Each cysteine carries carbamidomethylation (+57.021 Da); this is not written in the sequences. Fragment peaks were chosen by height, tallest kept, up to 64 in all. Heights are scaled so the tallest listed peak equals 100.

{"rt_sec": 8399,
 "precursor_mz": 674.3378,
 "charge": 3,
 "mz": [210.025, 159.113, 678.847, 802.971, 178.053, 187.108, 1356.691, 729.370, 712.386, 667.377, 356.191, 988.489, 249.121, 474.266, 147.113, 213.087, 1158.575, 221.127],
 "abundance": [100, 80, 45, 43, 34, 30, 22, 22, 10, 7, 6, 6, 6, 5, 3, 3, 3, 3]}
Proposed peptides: {"SVETFTPTGLEFTHGAAQK": "strong"}
Intensity explained: 55%
Cleavages seen: 8 of 18
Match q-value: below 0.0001
Taxon: Pseudomonas putida
Precursor neutral mass: 2019.992 Da
What each peak is: y1 at 147.113, a2 at 159.113, b2 at 187.108, internal-TF-CO at 221.127, internal-TF at 249.121, y5 at 474.266, y13++ at 678.847, y7 at 712.386, y14++ at 729.370, y9 at 988.489, y11 at 1158.575, y13 at 1356.691

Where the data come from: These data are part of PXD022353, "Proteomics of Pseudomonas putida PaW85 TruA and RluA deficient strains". organism=Pseudomonas putida KT2440. The sample: strain: PaW85 (KT2440 isogenic); material: whole cells; genotype: wild type; medium: M9 glucose + casamino acids; time: mid-log phase. The proteins underwent trypsin digestion. The instrument used was LTQ Orbitrap XL.